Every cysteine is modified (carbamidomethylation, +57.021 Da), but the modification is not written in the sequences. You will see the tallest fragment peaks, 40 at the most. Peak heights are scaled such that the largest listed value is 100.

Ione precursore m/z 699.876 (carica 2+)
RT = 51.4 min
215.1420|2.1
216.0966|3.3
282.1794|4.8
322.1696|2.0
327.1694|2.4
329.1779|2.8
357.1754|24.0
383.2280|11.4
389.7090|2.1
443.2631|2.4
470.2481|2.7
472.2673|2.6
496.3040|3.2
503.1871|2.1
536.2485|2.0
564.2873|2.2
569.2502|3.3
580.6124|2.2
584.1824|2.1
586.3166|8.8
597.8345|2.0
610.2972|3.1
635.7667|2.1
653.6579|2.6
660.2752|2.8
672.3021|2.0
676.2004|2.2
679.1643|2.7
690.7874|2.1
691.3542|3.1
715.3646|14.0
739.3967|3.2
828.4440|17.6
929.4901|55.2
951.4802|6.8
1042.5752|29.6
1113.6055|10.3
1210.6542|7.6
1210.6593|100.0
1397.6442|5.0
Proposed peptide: STPAITLENPDIK - 99%
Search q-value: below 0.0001
Source protein: NADH-cytochrome b5 reductase 3 (CYB5R3, P07514)
Protein positions: 30-42
Measured neutral mass: 1397.737 Da
Residues the ladder does not order: S1-T2, N9-K13
Peaks accounted for:
215.1420|2.1 [n/a]
216.0966|3.3 [n/a]
282.1794|4.8 [internal PAI]
322.1696|2.0 [n/a]
327.1694|2.4 [n/a]
329.1779|2.8 [a4]
357.1754|24.0 [b4]
383.2280|11.4 [internal TPAI]
389.7090|2.1 [n/a]
443.2631|2.4 [n/a]
470.2481|2.7 [n/a]
472.2673|2.6 [n/a]
496.3040|3.2 [n/a]
503.1871|2.1 [n/a]
536.2485|2.0 [n/a]
564.2873|2.2 [n/a]
569.2502|3.3 [n/a]
580.6124|2.2 [n/a]
584.1824|2.1 [n/a]
586.3166|8.8 [y5]
597.8345|2.0 [n/a]
610.2972|3.1 [n/a]
635.7667|2.1 [n/a]
653.6579|2.6 [n/a]
660.2752|2.8 [n/a]
672.3021|2.0 [n/a]
676.2004|2.2 [n/a]
679.1643|2.7 [n/a]
690.7874|2.1 [n/a]
691.3542|3.1 [precursor-NH3^2]
715.3646|14.0 [y6]
739.3967|3.2 [n/a]
828.4440|17.6 [y7]
929.4901|55.2 [y8]
951.4802|6.8 [n/a]
1042.5752|29.6 [y9]
1113.6055|10.3 [y10]
1210.6542|7.6 [n/a]
1210.6593|100.0 [y11]
1397.6442|5.0 [n/a]

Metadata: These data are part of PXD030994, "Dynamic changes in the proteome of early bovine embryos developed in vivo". Sample source (organism): Bos taurus. Sample details: strain: Holstein (donor dams); material: pooled embryos; setting: developed in vivo; time: blastocyst. Proteins were subjected to digestion with trypsin. Note that the instrument was timsTOF Pro.